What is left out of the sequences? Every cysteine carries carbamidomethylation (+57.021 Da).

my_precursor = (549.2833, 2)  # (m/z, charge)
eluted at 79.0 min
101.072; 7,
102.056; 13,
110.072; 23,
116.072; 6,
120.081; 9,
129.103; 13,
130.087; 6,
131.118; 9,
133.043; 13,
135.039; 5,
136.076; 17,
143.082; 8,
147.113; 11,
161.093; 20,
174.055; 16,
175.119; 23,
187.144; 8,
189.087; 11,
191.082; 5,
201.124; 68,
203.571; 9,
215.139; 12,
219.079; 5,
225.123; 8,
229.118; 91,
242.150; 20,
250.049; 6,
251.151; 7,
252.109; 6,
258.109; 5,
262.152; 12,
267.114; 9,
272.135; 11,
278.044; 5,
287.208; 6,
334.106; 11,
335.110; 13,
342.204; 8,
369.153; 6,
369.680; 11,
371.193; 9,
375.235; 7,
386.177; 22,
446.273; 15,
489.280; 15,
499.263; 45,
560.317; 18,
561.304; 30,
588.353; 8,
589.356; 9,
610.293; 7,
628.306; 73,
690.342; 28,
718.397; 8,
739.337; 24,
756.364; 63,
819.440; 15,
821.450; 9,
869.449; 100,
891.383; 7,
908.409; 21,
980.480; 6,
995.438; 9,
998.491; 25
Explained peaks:
mz,ion
175.119,y1
272.135,y2
386.177,y3
499.263,y4
628.306,y5
756.364,y6
869.449,y7
998.491,y8
229.118,b2
342.204,b3
369.153,y3-NH3
610.293,y5-H2O
739.337,y6-NH3
369.680,y6-H2O²⁺
980.480,y8-H2O
201.124,a2
242.150,LQ internal
258.109,QE internal
371.193,ELQ internal
101.072,Q immonium
102.056,E immonium
Peptide call: VELQELND(-h2o)R
Confidence in the match: probable, 90%
Elemental formula: C46H76N14O17; Theoretical neutral mass: 1096.5513 Da; Precursor error: +0.7 ppm; Explained intensity: 57%; Backbone bonds with an ion: 8 of 8; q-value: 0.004; Order not fixed by the main ion series: none

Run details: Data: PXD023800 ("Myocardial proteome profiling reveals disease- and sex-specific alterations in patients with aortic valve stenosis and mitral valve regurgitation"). The sample was taken from Homo sapiens. Conditions of this sample: run type: pooled QC; method: Q Exactive HF-X, label-free data-dependent acquisition, unfractionated. Proteolysis: trypsin. Fragmentation used: HCD.